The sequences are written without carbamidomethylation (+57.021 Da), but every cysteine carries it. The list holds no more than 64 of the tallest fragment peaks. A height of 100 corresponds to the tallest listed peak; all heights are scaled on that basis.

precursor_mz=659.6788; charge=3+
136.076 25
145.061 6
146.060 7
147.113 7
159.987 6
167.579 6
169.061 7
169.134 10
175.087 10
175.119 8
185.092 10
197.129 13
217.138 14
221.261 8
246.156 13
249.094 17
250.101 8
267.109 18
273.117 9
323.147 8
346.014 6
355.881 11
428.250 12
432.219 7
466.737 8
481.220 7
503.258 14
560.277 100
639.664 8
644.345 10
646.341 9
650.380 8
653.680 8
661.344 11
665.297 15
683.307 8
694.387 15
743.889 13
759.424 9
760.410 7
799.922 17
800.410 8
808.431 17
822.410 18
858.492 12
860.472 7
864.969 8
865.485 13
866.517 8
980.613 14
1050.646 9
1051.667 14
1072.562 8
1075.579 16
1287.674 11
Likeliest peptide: M(+15.99)TIQTVGDEKVLEQIEK
Probability correct: 90%
Formula: C84H145N21O31S
Calculated mass: 1976.0136 Da
Precursor mass error: +0.5 ppm
Intensity explained: 35%
Cleavages seen: 7 of 16
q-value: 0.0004
Observed mass: 1976.015 Da
Interpreted peaks: y1 (147.113) | y5 (646.341) | y6 (759.424) | y7 (858.492) | y11 (1287.674) | y11++ (644.345) | y14++ (808.431) | y15++ (864.969) | b2 (249.094) | b10++ (560.277) | y14-NH3++ (799.922) | b2-CH4SO (185.092) | parent-H2O+++ (653.680)

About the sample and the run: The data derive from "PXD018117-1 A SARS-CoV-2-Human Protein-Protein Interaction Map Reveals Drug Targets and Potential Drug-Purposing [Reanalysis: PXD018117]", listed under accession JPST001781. The protease here was trypsin. The experiment used Q Exactive Plus as its mass spectrometer.